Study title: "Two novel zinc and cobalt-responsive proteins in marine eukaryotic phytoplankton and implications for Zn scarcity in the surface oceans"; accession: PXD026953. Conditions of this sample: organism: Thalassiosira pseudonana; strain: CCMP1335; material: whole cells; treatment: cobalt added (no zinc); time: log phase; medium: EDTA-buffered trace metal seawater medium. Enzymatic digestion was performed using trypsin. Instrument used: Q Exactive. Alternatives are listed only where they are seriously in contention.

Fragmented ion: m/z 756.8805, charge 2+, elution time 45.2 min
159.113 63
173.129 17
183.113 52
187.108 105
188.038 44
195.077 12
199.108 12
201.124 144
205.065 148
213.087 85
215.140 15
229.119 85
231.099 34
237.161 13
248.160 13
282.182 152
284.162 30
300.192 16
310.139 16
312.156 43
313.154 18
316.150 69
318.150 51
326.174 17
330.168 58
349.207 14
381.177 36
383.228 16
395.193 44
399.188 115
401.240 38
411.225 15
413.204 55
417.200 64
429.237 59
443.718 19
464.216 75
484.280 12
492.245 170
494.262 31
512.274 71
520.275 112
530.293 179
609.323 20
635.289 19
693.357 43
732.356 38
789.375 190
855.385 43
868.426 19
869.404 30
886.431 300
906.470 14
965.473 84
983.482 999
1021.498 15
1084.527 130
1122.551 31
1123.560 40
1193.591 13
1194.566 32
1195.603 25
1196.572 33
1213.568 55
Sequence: ISVETPPGPDGNTTK, very high, 99%
Mods: none
Formula: C64H105N17O25
Theoretical neutral mass: 1511.7468 Da
Precursor error: -0.2 ppm
Intensity explained: 80%
Bond coverage: 10 of 14
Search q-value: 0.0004
Observed mass: 1511.746 Da
Order not shown by the fragments: I1-S2, P9-D10, G11-N12, T14-K15
Fragment annotation: y2 at 248.160, y3 at 349.207, y5 at 520.275, y7 at 732.356, y8 at 789.375, y8^2 at 395.193, y9 at 886.431, y9^2 at 443.718, y10 at 983.482, y10^2 at 492.245, y11 at 1084.527, y12 at 1213.568, b2 at 201.124, b3 at 300.192, b4 at 429.237, b5 at 530.293, y9-18 at 868.426, y9-17 at 869.404, y10-18 at 965.473, b2-18 at 183.113, b3-18 at 282.182, b4-18 at 411.225, b5-18 at 512.274, b6-18 at 609.323, a2 at 173.129, a4 at 401.240, SV-28 internal at 159.113, SV internal at 187.108, TP internal at 199.108, PD internal at 213.087, VE internal at 229.119, ET internal at 231.099, VET-18 internal at 312.156, SVE internal at 316.150, VET internal at 330.168, SVET internal at 417.200, PPGPD internal at 464.216
Another precursor seems to contribute: GM[+15.9949]IATDNVYPNTAK/2 at m/z 755.86, with b2 at 205.065, b3 at 318.150, y6 at 693.357, y8 at 906.470, y9 at 1021.498, y10 at 1122.551